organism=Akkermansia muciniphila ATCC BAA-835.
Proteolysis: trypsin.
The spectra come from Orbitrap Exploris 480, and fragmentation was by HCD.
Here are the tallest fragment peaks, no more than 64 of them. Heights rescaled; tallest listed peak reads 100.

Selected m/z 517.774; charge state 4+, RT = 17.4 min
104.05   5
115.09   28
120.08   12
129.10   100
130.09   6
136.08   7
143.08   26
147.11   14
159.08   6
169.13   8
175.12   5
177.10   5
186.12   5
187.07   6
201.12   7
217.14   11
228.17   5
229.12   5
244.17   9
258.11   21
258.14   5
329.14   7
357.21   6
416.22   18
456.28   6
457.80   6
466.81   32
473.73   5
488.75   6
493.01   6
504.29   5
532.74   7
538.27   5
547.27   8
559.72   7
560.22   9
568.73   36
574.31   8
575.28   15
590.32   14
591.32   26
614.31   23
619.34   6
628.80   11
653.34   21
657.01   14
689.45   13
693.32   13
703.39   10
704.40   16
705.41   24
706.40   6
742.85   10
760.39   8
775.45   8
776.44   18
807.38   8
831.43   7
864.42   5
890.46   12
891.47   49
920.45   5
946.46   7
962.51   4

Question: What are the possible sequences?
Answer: VKLDKVEYFDAGKGNEQK - 0.99

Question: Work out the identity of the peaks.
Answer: 147.11 (y_1), 575.28 (y_5), 760.39 (y_7), 831.43 (y_8), 416.22 (y_8²⁺), 946.46 (y_9), 473.73 (y_9²⁺), 547.27 (y_10²⁺), 628.80 (y_11²⁺), 693.32 (y_12²⁺), 742.85 (y_13²⁺), 538.27 (y_14³⁺), 864.42 (y_15²⁺), 614.31 (y_16³⁺), 657.01 (y_17³⁺), 493.01 (y_17⁴⁺), 228.17 (b_2), 456.28 (b_4), 129.10 (y_1-H2O), 130.09 (y_1-NH3), 258.14 (y_2-NH3), 357.21 (internal KLD), 120.08 (imm. F), 136.08 (imm. Y)